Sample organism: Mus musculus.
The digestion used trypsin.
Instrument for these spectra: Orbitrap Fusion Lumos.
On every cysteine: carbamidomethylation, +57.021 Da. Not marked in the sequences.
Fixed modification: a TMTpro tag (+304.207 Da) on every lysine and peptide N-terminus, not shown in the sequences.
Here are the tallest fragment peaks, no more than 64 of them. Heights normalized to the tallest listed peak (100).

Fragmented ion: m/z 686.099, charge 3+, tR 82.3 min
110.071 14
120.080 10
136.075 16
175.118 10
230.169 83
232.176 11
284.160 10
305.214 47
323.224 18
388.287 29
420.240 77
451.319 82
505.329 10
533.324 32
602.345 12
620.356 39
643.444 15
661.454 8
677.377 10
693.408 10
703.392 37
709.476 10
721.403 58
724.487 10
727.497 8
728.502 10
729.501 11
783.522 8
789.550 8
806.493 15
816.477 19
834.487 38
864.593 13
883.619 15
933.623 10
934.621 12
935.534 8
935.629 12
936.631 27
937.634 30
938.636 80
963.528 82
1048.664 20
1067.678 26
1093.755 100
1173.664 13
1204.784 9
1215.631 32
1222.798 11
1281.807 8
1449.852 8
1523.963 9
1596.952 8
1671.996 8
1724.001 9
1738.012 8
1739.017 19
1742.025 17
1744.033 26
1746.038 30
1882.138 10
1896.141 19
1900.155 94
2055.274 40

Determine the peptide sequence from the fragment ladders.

For precursor m/z 686.099 and charge 3+: neutral mass 2055.275 Da.

The y-ion series, read from the C-terminus, with a start of 19.018 (water plus a proton):
y1 451.319: +432.301 = K(+304.21)
y2 883.619: +432.300 = K(+304.21)
y4 1093.755: +210.136 = a gap that could be L/I + P
y5 1222.798: +129.043 = E
y(n) 1523.963: +301.165 = a gap, not read here
Between the last y ion and the whole peptide (MH+): 532.32 = a gap that could be D + L/I, or E + V, or M + P, after taking off the terminal +304.21

b series read N-terminus first; origin at a proton (1.007):
b1 420.240: +419.233 = D with the terminal +304.21
b2 533.324: +113.084 = L/I
b3 620.356: +87.032 = S
b4 721.403: +101.047 = T
b5 834.487: +113.084 = L/I
b6 963.528: +129.041 = E
b8 1173.664: +210.136 = a gap that could be L/I + P
Between the last b ion and the whole peptide (MH+ - H2O): 864.61 = perhaps K(+304.21) + K(+304.21)

Result: DLSTLE<gap 210.136>KK, incomplete where a mass is shown. I and L are not distinguished.

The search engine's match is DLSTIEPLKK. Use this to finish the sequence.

PL weighs 210.137, for the gap of 210.136.
Total: 2055.276 Da calculated, 2055.275 Da from the precursor.

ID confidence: very strong, 99%
Ions assigned: 305.214 [intact tag], 420.240 [b1], 451.319 [y1], 505.329 [a2], 533.324 [b2], 602.345 [b3-18], 620.356 [b3], 643.444 [internal PLK], 693.408 [a4], 703.392 [b4-18], 721.403 [b4], 806.493 [a5], 816.477 [b5-18], 834.487 [b5], 883.619 [y2], 935.534 [a6], 963.528 [b6], 1093.755 [y4], 1173.664 [b8], 1204.784 [y5-18], 1222.798 [y5], 1523.963 [y8]